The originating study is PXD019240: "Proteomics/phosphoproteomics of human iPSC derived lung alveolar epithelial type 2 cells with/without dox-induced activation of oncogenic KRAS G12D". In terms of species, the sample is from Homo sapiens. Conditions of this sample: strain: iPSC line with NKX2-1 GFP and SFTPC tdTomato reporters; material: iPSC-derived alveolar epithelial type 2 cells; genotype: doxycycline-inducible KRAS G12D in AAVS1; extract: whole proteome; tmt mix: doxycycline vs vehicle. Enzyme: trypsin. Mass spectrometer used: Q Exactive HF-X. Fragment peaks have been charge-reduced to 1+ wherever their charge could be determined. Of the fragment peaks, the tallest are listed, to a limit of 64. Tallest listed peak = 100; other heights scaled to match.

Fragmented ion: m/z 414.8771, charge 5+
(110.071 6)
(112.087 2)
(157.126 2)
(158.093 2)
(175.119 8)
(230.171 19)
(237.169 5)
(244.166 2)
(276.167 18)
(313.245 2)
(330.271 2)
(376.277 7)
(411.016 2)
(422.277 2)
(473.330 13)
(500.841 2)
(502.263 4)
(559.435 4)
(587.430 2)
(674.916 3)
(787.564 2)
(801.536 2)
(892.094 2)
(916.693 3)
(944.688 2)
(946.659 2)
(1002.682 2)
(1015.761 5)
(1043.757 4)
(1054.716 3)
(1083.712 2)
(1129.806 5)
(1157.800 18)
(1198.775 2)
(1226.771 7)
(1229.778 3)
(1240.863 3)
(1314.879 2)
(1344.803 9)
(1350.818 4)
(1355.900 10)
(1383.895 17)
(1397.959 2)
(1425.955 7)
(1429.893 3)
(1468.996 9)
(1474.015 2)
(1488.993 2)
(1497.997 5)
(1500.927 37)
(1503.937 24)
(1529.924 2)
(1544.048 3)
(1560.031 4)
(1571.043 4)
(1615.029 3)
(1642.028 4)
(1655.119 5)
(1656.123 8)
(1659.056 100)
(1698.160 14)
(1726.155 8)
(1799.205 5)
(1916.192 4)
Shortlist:
1) K(tmt)PK(tmt)K(tmt)AAGGATPK(tmt) 0.50
2) (tmt)-KPK(tmt)K(tmt)AAGGATPK(tmt) 0.15
Precursor neutral mass: 2069.349 Da
Fragment annotation under the best match: 230.17 intact tag | 237.17 y2(2+) | 330.27 a1 | 376.28 y1 | 473.33 y2 | 1240.86 b5 | 1397.96 a8 | 1425.96 b8